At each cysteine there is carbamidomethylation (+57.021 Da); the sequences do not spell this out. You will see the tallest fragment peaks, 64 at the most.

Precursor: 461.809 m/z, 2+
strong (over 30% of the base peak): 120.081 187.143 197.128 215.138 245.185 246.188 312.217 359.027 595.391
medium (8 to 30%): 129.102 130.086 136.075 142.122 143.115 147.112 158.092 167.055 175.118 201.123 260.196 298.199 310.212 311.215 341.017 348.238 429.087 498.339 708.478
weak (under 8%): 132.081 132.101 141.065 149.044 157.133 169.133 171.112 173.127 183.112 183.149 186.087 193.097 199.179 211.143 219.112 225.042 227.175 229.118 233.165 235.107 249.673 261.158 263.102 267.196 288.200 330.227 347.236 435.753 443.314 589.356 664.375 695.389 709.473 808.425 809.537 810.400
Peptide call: ITIPPILR (confident, 99%)
Formula: C44H79N11O10; Theoretical neutral mass: 921.6011 Da; Residues the ladder does not order: I1-T2, P5-I6
Peak labels:
158.092 y1-NH3
175.118 y1
187.143 a2
197.128 b2-H2O
215.138 b2
249.673 y4^2+
288.200 y2
298.199 y5^2+
310.212 b3-H2O
498.339 y4
595.391 y5
708.478 y6

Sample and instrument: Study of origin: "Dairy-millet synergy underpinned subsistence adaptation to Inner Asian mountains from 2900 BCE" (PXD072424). Sample details: organism: Homo sapiens; material: dental calculus; extract: EDTA demineralization, FASP tryptic digest. Protease used: trypsin. Acquired on Q Exactive HF.